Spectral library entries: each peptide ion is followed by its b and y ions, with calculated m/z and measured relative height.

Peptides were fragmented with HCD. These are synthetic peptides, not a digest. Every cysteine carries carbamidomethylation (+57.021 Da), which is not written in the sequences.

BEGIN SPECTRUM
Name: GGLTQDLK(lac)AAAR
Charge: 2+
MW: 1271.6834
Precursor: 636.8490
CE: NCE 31
m/z;intensidade;atribuição
115.050;0.015;b2
175.119;1.000;y1
228.134;0.097;b3
246.156;0.135;y2
317.193;0.031;y3
329.182;0.103;b4
388.230;0.160;y4
443.237;0.017;b8++
457.241;0.069;b5
472.762;0.019;y8++
514.275;0.080;b10++
523.285;0.037;y9++
572.267;0.037;b6
685.352;0.081;b7
701.430;0.077;y6
816.457;0.111;y7
944.516;0.075;y8
1045.564;0.049;y9
END SPECTRUM

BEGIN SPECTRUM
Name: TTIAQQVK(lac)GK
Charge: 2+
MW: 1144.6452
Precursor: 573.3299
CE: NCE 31
m/z;intensidade;atribuição
147.113;0.060;y1
203.103;0.595;b2
204.134;0.333;y2
316.187;0.122;b3
316.192;0.122;y5++
380.222;0.051;y6++
387.224;0.087;b4
404.250;0.413;y3
415.740;0.054;y7++
472.282;0.098;y8++
500.277;0.003;b9++
503.319;0.259;y4
515.282;0.015;b5
522.806;0.009;y9++
631.377;0.283;y5
643.341;0.023;b6
742.409;0.254;b7
759.436;0.374;y6
830.473;1.000;y7
942.525;0.003;b8
943.557;0.409;y8
999.547;0.003;b9
1044.605;0.015;y9
END SPECTRUM

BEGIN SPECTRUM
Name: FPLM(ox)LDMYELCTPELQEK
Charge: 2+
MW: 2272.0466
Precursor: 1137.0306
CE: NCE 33
m/z;intensidade;atribuição
147.113;0.159;y1
245.128;0.301;b2
276.155;0.149;y2
358.213;0.159;b3
404.214;0.180;y3
505.248;0.190;b4
517.298;0.331;y4
618.332;0.100;b5
646.341;0.083;y5
733.359;0.216;b6
743.393;1.000;y6
844.441;0.255;y7
864.399;0.067;b7
1027.463;0.076;b8
1156.505;0.162;b9
1269.589;0.096;b10
END SPECTRUM

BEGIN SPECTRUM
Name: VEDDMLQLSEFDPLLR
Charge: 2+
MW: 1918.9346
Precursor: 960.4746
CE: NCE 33
m/z;intensidade;atribuição
175.119;0.135;y1
229.118;0.113;b2
288.203;0.052;y2
344.145;0.046;b3
459.172;0.131;b4
498.340;1.000;y4
590.213;0.064;b5
613.367;0.054;y5
703.297;0.040;b6
760.435;0.093;y6
831.355;0.027;b7
889.478;0.111;y7
944.439;0.016;b8
976.510;0.421;y8
1089.594;0.405;y9
1217.652;0.318;y10
1330.737;0.201;y11
1461.777;0.033;y12
1576.804;0.026;y13
1691.831;0.040;y14
END SPECTRUM

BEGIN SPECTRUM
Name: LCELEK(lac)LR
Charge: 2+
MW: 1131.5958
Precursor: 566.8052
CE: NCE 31
m/z;intensidade;atribuição
175.119;0.312;y1
288.203;0.111;y2
309.184;0.004;y4++
365.727;0.022;y5++
403.165;0.005;b3
488.319;0.175;y3
617.362;0.389;y4
730.446;0.595;y5
859.488;1.000;y6
958.491;0.006;b7
END SPECTRUM

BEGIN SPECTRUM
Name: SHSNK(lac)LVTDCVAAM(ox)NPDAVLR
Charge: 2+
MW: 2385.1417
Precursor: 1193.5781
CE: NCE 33
m/z;intensidade;atribuição
175.119;0.574;y1
225.098;1.000;b2
288.203;0.182;y2
312.130;0.213;b3
426.173;0.160;b4
458.309;0.687;y4
626.289;0.853;b5
670.388;0.376;y6
739.373;0.623;b6
784.431;0.282;y7
838.442;0.418;b7
980.995;0.268;y17++
1002.504;0.134;y9
1054.516;0.183;b9
1073.541;0.240;y10
1172.609;0.130;y11
END SPECTRUM

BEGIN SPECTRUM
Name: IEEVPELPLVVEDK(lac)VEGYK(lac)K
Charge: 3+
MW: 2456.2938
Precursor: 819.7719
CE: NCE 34
m/z;intensidade;atribuição
147.113;0.304;y1
243.134;1.000;b2
284.160;0.056;y4++
347.229;0.647;y2
372.177;0.880;b3
471.245;0.175;b4
510.292;0.135;y3
567.314;0.645;y4
696.356;0.524;y5
697.340;0.240;b6
795.425;0.389;y6
810.424;0.448;b7
995.541;0.263;y7
1020.561;0.087;b9
1110.568;0.383;y8
1119.630;0.066;b10
1239.610;0.454;y9
1338.679;0.320;y10
1437.747;0.147;y11
1647.884;0.156;y13
END SPECTRUM